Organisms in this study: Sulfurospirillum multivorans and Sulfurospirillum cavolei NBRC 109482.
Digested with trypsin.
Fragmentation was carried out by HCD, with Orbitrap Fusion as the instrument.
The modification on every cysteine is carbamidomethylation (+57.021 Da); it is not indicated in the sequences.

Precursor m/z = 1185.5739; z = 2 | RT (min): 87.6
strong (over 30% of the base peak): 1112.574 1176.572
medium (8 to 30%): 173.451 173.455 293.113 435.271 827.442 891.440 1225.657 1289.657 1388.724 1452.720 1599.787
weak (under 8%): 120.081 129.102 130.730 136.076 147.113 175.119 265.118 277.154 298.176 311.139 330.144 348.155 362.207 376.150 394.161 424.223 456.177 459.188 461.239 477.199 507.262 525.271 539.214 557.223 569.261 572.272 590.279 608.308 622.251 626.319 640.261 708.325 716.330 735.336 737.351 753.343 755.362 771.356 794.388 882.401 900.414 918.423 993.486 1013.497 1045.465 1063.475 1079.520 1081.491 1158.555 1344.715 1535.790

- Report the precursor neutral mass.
  Taking the proton mass 1.00728 off the m/z and then multiplying by 2 gives 2369.133 Da.

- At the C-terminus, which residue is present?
  It is arginine (R).

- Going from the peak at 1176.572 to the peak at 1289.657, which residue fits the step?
  The observed gap, 113.085, agrees with the residue mass of leucine or isoleucine (L/I), 113.084.

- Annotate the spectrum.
  120.081  imm F
136.076  imm Y
175.119  y1
265.118  a2
277.154  internal YI
293.113  b2
298.176  internal IPS
311.139  internal FY
362.207  internal TLF
376.150  internal EYT-H2O
394.161  internal EYT
424.223  internal LFY
435.271  y3
456.177  b3
461.239  internal YIPS
525.271  internal TLFY
539.214  b4-H2O
557.223  b4
640.261  b5-H2O
753.343  b6-H2O
771.356  b6
794.388  y6
827.442  y7-CH4SO
891.440  y7
900.414  b7-H2O
918.423  b7
1063.475  b8-H2O
1079.520  y9
1081.491  b8
1112.574  y10-CH4SO
1158.555  y10-H2O
1176.572  y10
1225.657  y11-CH4SO
1289.657  y11
1388.724  y12-CH4SO
1452.720  y12
1535.790  y13-CH4SO
1599.787  y13

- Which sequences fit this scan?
  YEYTTLFYIPSTPPM[Oxidation]DLFR
Probability: 0.99
Alternative assignments: -

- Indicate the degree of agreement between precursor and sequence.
  Compared with the calculated m/z (1185.5718), the error amounts to +1.8 ppm.

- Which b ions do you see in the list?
  b2, b3, b4, b6, b7 and b8.

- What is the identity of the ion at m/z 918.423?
  The ion b7 gives the peak at m/z 918.423; it corresponds to the first 7 residues (YEYTTLF), charge 1+.

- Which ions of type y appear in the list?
  y1, y3, y6, y7, y9, y10, y11, y12 and y13.